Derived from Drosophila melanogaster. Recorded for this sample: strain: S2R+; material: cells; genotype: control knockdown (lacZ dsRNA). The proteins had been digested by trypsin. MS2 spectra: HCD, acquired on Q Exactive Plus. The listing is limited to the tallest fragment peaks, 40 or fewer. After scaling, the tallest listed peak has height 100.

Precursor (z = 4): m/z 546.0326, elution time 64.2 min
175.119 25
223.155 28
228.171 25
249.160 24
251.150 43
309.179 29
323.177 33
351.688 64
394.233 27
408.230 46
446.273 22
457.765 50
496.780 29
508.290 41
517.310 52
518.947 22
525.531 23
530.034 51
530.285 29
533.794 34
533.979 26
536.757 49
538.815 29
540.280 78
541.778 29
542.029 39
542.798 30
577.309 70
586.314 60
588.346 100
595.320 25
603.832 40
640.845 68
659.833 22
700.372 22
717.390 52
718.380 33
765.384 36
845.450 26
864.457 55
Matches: {"HLLGSHGLVTSSM(+15.99)QEAANKGK": 0.99}
Cleavages seen: 12 of 20
Precursor neutral mass: 2180.101 Da
Stretches of unproven order: H1-L2, L3-S5, T10-S12, N18-K21
Peak labels: 223.155 -> a2 | 251.150 -> b2 | 323.177 -> b6++ | 351.688 -> b7++ | 408.230 -> b8++ | 446.273 -> y4 | 457.765 -> b9++ | 508.290 -> b5 | 517.310 -> y5 | 530.034 -> p-CH4SO++++ | 530.285 -> p-CH4SO++++ 13C | 541.778 -> p-NH3++++ | 542.029 -> p-NH3++++ 13C | 542.798 -> b11-H2O++ | 586.314 -> b12-H2O++ | 588.346 -> y6 | 595.320 -> b12++ | 659.833 -> b13-H2O++ | 717.390 -> y7 | 845.450 -> y8